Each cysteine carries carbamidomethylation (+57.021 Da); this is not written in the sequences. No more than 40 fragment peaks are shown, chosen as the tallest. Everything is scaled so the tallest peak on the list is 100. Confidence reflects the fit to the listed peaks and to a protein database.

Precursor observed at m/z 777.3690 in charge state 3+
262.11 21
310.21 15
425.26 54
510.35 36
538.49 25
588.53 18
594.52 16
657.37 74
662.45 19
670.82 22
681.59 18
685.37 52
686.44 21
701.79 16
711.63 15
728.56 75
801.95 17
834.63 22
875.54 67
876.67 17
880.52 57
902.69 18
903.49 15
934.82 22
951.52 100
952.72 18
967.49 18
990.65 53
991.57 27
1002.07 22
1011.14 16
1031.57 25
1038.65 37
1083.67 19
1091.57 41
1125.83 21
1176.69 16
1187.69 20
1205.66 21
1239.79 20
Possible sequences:
1. GTAVDDHALASSNTDFAFSLYK 99%
Modifications: none; Theoretical neutral mass: 2329.0863 Da; Error: -0.5 ppm; Cleavages seen: 11 of 21; Order not fixed by the main ion series: G1-L9, S19-L20, Y21-K22
Explained peaks: 310.21: y2+, 510.35: y4+, 657.37: y5+, 875.54: y7+, 990.65: y8+, 1091.57: y9+, 1205.66: y10+, 880.52: b9+, 951.52: b10+, 1038.65: b11+, 1125.83: b12+, 1239.79: b13+, 670.82: b14++, 801.95: b16++, 1011.14: b20++, 1187.69: y10-H2O+, 681.59: y12-H2O++, 1083.67: b21-H2O++, 728.56: y6+ or b15++, 876.67: y7+ 13C, 952.72: b10+ 13C, 991.57: y8+ 13C

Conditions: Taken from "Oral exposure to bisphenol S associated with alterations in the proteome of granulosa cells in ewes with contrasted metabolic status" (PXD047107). Derived from Ovis aries. Sample conditions: strain: Ile-de-France; material: granulosa cells from preovulatory follicles; fraction: gel band 2. Peptides were produced with trypsin as the protease. MS/MS acquired on LTQ Orbitrap Velos. Fragment masses are of low resolution, good to about 0.5 m/z.